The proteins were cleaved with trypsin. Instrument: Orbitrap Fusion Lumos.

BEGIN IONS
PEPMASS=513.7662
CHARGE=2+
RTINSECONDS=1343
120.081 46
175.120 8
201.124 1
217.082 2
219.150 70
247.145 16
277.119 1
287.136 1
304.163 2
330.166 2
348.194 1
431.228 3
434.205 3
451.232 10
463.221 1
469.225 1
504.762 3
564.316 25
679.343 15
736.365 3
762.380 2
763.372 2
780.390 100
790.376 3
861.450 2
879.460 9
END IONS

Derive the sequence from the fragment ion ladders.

Precursor m/z 513.7662 at 2+ works out to 1025.518 Da neutral mass.

The y series is read from the C-terminus and starts from water plus a proton (19.018):
y1 175.120: +156.102 = R
y2 304.163: +129.043 = E
y3 451.232: +147.069 = F
y4 564.316: +113.084 = L/I
y5 679.343: +115.027 = D
y6 780.390: +101.047 = T
y7 879.460: +99.070 = V
MH+ minus the last y ion: 147.07 = F

b ions read from the N-terminal end; the starting point is a proton (1.007):
b2 247.145: +246.138 = a gap (could be F + V, in either order)
b3 348.194: +101.049 = T
b4 463.221: +115.027 = D

Calculated mass 1025.518 Da; matched peptide FVTDIFER. These steps cannot tell L from I.

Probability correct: 0.99
Fragment matches:
175.120,y1
304.163,y2
451.232,y3
564.316,y4
679.343,y5
780.390,y6
879.460,y7
247.145,b2
348.194,b3
463.221,b4
287.136,y2-NH3
434.205,y3-NH3
762.380,y6-H2O
763.372,y6-NH3
861.450,y7-H2O
431.228,y7-H2O++
219.150,a2
504.762,precursor-H2O++
201.124,internal VT
217.082,internal TD
277.119,internal FE
330.166,internal TDI
120.081,imm. F